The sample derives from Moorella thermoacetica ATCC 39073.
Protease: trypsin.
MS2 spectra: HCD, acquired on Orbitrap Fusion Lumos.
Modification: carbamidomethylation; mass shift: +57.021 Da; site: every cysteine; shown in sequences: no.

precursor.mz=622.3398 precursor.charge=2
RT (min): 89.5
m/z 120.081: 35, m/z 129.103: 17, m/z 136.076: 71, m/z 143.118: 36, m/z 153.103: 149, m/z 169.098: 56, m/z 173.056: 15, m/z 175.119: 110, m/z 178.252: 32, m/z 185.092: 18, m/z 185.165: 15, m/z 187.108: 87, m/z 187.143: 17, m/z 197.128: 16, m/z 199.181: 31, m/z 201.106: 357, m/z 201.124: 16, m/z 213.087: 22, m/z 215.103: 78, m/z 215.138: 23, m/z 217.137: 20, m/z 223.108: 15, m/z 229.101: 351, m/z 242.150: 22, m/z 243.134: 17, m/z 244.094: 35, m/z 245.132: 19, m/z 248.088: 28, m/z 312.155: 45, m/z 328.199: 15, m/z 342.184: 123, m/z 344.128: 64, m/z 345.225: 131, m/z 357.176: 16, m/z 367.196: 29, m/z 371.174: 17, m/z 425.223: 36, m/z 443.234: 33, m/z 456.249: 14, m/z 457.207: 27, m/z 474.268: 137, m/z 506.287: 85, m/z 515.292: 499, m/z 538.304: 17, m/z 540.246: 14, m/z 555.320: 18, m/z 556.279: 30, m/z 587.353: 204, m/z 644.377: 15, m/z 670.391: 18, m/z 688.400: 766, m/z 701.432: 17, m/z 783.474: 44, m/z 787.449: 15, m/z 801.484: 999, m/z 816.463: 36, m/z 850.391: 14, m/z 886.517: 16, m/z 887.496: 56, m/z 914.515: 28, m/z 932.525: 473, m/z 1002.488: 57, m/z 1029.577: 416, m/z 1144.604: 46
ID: VDPMLTLEGLR [confident]
PTMs: none | Calculated monoisotopic mass: 1242.6642 Da | Share of listed intensity explained: 84% | Precursor neutral mass: 1242.665 Da
Explained peaks:
175.12,y1
185.09,int. DP-CO
187.11,a2
187.14,int. LT-CO
197.13,int. LT-H2O
201.11,int. PM-CO
213.09,int. DP
215.10,b2
215.14,int. LT
217.14,int. ML-CO
229.10,int. PM
243.13,int. LE
245.13,int. ML
312.16,b3
328.20,y3-NH3
342.18,int. PML
344.13,int. DPM
345.23,y3
443.23,int. PMLT
474.27,y4
506.29,y9-H2O++
515.29,y9++
556.28,b5
587.35,y5
670.39,y6-H2O
688.40,y6
783.47,y7-H2O
801.48,y7
914.52,y8-H2O
932.53,y8
1029.58,y9
1144.60,y10